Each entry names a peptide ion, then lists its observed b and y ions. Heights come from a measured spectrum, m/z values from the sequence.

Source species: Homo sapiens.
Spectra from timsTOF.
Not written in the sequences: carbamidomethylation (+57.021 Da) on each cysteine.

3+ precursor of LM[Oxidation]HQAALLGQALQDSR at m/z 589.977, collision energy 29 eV
505.237 91 y4
618.321 79 y5
668.318 97 b6
689.358 48 y6
781.403 30 b7
797.406 52 b15^2
817.416 72 y7
874.438 59 y8
951.508 100 b9

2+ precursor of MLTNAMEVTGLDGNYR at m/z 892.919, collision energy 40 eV
338.182 28 y2
346.180 36 b3
452.225 49 y3
509.247 67 y4
531.260 100 b5
624.274 48 y5
662.300 37 b6
737.358 40 y6
791.343 23 b7
794.379 49 y7
890.411 30 b8
895.427 56 y8
991.459 19 b9
994.495 67 y9
1123.538 25 y10
1161.564 40 b11
1254.578 61 y11
1276.591 34 b12
1325.615 22 y12
1439.658 26 y13
1540.706 41 y14

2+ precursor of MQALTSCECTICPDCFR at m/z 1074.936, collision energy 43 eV
331.143 100 b3
444.228 66 b4
545.275 37 b5
694.298 64 y5
792.338 83 b7
854.328 27 y6
1068.460 73 y8
1182.459 53 b10
1228.491 42 y9
1295.543 90 b11

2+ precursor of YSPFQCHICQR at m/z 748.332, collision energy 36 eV
463.208 14 y3
495.224 13 b4
576.292 26 y4
623.282 100 b5
713.351 19 y5
783.313 7 b6
873.382 19 y6
920.372 11 b7
1001.440 12 y7
1033.456 9 b8
1193.487 16 b9
1245.562 8 y9

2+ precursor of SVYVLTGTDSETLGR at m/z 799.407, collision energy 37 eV
350.171 43 b3
446.272 20 y4
449.239 40 b4
562.324 22 b5
662.347 35 y6
663.371 21 b6
720.393 20 b7
777.374 18 y7
821.440 18 b8
878.421 36 y8
935.443 26 y9
936.467 29 b9
1023.499 18 b10
1036.491 100 y10
1149.575 37 y11
1248.643 27 y12

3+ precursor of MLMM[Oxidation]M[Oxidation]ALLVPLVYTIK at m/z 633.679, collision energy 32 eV
260.197 87 y2
417.260 100 y7^2
523.208 43 b4
623.376 62 y5
670.243 39 b5
736.460 23 y6
741.280 71 b6
833.513 74 y7
854.364 54 b7
932.582 80 y8
967.448 69 b8
1066.517 96 b9
1163.570 40 b10

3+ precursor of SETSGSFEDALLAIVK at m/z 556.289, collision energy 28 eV
246.181 37 y2
359.265 20 y3
430.302 100 y4
462.183 52 b5
543.386 42 y5
549.215 47 b6
559.826 52 y10^2
656.471 34 y6
696.284 24 b7
727.508 72 y7
825.326 18 b8
842.535 51 y8
940.353 29 b9
971.577 52 y9
1011.390 33 b10
1124.474 31 b11
1205.678 25 y11